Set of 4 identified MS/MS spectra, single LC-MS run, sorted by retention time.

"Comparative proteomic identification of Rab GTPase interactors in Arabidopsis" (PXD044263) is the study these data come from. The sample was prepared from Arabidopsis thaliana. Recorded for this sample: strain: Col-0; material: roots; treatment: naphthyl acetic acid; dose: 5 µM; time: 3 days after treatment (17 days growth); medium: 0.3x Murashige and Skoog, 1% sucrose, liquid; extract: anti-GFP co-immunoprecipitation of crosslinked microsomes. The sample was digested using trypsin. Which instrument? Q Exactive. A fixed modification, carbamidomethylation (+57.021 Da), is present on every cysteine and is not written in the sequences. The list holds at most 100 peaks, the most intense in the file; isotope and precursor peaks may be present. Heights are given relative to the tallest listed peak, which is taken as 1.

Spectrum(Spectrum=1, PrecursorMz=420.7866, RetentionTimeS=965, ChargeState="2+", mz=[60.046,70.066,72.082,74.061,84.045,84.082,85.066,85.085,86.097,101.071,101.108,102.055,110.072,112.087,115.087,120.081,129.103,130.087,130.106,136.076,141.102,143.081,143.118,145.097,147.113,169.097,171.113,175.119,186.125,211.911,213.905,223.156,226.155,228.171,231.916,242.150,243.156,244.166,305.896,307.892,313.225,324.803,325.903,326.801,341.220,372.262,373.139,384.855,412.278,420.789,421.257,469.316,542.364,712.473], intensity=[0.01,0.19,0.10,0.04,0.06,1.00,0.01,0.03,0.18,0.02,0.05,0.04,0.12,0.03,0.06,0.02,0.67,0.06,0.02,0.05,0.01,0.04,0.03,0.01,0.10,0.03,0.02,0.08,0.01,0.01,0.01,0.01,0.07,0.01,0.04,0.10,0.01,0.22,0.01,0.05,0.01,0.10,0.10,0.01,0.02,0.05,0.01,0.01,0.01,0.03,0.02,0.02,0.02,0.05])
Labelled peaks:
| m/z | ion |
|---|---|
| 84.08 | imm. K-NH3 |
| 129.10 | y1-H2O |
| 244.17 | y2 |
| 70.07 | imm. P |
| 86.10 | imm. L/I |
| 72.08 | imm. V |
| 242.15 | int. GIA |
| 147.11 | y1 |
| 226.16 | b5-H2O++ |
| 130.09 | y1-NH3 |
| 101.11 | a1 |
| 372.26 | y3 |
| 712.47 | y7 |
| 420.79 | prec++ |
| 169.10 | b2-NH3 |
| 85.09 | imm. K-NH3 isotope |
| 341.22 | int. GIAV |
| 130.11 | y1-H2O isotope |
| 542.36 | y5 |
| 469.32 | b5 |
| 186.13 | b2 |
| 243.16 | int. GIA isotope |
| 412.28 | prec-NH3++ |
Sequences that fit:
1. KGIAVKPK, 99%
Calculated mass: 839.5593 Da | Bonds covered: 6 of 7

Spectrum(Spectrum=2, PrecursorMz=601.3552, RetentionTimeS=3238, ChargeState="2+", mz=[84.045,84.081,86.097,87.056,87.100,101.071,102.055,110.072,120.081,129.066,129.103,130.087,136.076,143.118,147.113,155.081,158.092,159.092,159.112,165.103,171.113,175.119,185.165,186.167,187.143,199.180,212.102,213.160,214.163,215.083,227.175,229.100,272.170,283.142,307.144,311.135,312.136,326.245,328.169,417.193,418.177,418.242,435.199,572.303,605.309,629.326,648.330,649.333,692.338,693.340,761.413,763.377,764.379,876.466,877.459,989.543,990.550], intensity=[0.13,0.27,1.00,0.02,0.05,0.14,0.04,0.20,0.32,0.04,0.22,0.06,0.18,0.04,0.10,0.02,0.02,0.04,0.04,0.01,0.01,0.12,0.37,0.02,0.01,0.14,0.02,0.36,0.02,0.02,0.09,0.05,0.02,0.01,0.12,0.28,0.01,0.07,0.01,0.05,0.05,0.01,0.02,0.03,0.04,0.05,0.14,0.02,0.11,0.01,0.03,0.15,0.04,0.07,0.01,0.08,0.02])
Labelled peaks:
| m/z | ion |
|---|---|
| 86.10 | imm. L/I |
| 185.17 | a2 |
| 213.16 | b2 |
| 84.08 | imm. K-NH3 |
| 129.10 | y1-H2O |
| 763.38 | y7 |
| 199.18 | int. LL-CO |
| 101.07 | imm. Q |
| 84.05 | imm. Q-NH3 |
| 307.14 | y2 |
| 692.34 | y6 |
| 147.11 | y1 |
| 227.18 | int. LL |
| 989.54 | y9 |
| 876.47 | y8 |
| 326.25 | b3 |
| 130.09 | y1-NH3 |
| 417.19 | y3-H2O |
| 87.10 | imm. L/I isotope |
| 418.18 | y3-NH3 |
| 764.38 | y7 isotope |
| 143.12 | int. GL-CO |
| 605.31 | y5 |
| 214.16 | b2 isotope |
| 990.55 | y9 isotope |
| 186.17 | a2 isotope |
| 435.20 | y3 |
| 693.34 | y6 isotope |
| 171.11 | int. GL |
Sequences that fit:
1. LVLLASGLQCK, 99%
Calculated mass: 1200.6900 Da | Bonds covered: 8 of 10

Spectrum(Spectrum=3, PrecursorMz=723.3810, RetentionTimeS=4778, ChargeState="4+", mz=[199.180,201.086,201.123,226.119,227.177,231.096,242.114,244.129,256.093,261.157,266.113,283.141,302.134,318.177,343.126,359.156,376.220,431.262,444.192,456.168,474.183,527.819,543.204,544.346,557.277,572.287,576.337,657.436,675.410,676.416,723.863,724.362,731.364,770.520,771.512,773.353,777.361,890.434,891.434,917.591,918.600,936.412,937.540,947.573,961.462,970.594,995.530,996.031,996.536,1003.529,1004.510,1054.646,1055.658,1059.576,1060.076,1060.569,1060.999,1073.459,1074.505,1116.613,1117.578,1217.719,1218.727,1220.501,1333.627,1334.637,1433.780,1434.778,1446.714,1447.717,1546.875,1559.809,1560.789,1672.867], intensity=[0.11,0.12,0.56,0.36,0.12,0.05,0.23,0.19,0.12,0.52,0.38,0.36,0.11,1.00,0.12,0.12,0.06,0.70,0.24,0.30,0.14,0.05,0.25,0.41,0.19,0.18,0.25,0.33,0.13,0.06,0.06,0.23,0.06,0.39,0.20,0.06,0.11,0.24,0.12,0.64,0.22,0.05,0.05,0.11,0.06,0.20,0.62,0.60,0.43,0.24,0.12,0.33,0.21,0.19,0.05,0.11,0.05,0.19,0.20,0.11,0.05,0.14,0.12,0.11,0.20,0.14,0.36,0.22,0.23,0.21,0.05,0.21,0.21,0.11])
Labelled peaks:
| m/z | ion |
|---|---|
| 318.18 | y3 |
| 431.26 | y4 |
| 917.59 | y8 |
| 995.53 | y18++ |
| 996.03 | y18++ isotope |
| 201.12 | b2 |
| 261.16 | y2 |
| 996.54 | y18++ 2nd isotope |
| 544.35 | y5 |
| 770.52 | y7 |
| 1433.78 | y12 |
| 1054.65 | y9 |
| 657.44 | y6 |
| 444.19 | int. PGSMA |
| 242.11 | int. PGS |
| 1434.78 | y12 isotope |
| 918.60 | y8 isotope |
| 1055.66 | y9 isotope |
| 1059.58 | y19++ |
| 557.28 | int. PGSMAL |
| 244.13 | y2-NH3 |
| 1217.72 | y10 |
| 359.16 | int. GTEA |
| 201.09 | int. EA |
| 1218.73 | y10 isotope |
| 227.18 | int. LL |
| 1060.57 | y19++ 2nd isotope |
| 302.13 | int. TEA |
| 199.18 | int. LL-CO |
| 1060.08 | y19++ isotope |
| 1061.00 | b20++ |
| 527.82 | y9++ |
| 1546.88 | y13 |
| 231.10 | int. TE |
Sequences that fit:
1. LSDGTEAVKPGSMALSEYHFLLLIGNK, 99%
Calculated mass: 2889.4946 Da | Bonds covered: 14 of 26

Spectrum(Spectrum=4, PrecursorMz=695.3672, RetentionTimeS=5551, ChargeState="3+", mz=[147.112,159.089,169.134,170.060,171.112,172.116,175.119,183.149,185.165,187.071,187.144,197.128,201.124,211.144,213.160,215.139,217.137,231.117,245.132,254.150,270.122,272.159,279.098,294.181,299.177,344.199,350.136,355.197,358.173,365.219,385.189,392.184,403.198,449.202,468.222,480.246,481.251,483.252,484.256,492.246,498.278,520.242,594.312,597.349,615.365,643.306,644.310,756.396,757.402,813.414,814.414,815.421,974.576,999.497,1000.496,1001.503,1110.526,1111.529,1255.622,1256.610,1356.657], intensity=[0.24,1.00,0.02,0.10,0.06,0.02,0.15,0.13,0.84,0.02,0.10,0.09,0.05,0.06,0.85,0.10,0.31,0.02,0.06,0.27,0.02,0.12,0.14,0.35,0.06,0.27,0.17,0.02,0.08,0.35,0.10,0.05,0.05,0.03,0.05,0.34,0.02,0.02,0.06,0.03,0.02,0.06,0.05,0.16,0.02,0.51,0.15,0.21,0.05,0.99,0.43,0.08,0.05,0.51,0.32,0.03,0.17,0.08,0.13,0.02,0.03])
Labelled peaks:
| m/z | ion |
|---|---|
| 159.09 | imm. W |
| 813.41 | y7 |
| 213.16 | b2 |
| 185.17 | a2 |
| 999.50 | y8 |
| 643.31 | y5 |
| 814.41 | y7 isotope |
| 294.18 | y2 |
| 365.22 | y3 |
| 480.25 | y4 |
| 1000.50 | y8 isotope |
| 217.14 | int. MI-CO |
| 344.20 | b3 |
| 254.15 | int. IGT-H2O |
| 147.11 | y1 |
| 756.40 | y6 |
| 350.14 | int. YDA |
| 1110.53 | y9-NH3 |
| 597.35 | b6-H2O |
| 644.31 | y5 isotope |
| 279.10 | int. YD |
| 1255.62 | y11 |
| 272.16 | int. IGT |
| 187.14 | int. TL-CO |
| 215.14 | int. TL |
| 197.13 | int. TL-H2O |
| 815.42 | y7 2nd isotope |
| 1111.53 | y9-NH3 isotope |
| 358.17 | int. TGAQ |
| 171.11 | int. IG |
| 245.13 | int. MI |
| 757.40 | y6 isotope |
| 403.20 | int. MIGT |
| 392.18 | int. LYD |
| 1356.66 | y12 |
| 1001.50 | y8 2nd isotope |
| 449.20 | int. GLYD |
| 187.07 | int. DA |
| 231.12 | int. VM |
| 481.25 | y4 isotope |
Sequences that fit:
1. IVMIGTLTGAQWGLYDAFK, 99%
Calculated mass: 2083.0812 Da | Bonds covered: 12 of 18 | Taxon: Arabidopsis thaliana